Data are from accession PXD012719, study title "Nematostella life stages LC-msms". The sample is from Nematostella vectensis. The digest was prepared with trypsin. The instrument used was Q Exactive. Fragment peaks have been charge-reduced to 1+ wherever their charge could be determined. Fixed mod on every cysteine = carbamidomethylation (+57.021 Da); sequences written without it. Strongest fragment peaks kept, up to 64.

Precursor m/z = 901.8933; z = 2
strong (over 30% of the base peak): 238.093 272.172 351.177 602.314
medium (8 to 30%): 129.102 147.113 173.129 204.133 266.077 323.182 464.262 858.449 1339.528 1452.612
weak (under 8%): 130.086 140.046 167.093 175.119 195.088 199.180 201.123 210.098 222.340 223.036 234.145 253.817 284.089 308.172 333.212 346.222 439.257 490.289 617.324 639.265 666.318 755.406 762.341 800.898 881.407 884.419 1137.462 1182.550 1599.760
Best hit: (carb)-GHIISDGGCTCPGDVSK (highly likely)
Modified residues: carbamylation on the N-terminus
Chemical formula: C71H115N23O28S2
Calculated monoisotopic mass: 1801.7723 Da
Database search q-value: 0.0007
Taxon: Nematostella vectensis
Matched peaks:
mz,ion
129.102,y1-H2O
130.086,y1-NH3
147.113,y1
173.129,internal IS-CO
201.123,internal IS
210.098,a2
234.145,y2
238.093,b2
323.182,a3
333.212,y3
351.177,b3
464.262,b4
602.314,y6
666.318,b6
762.341,y7
1137.462,y11
1339.528,y13
1452.612,y14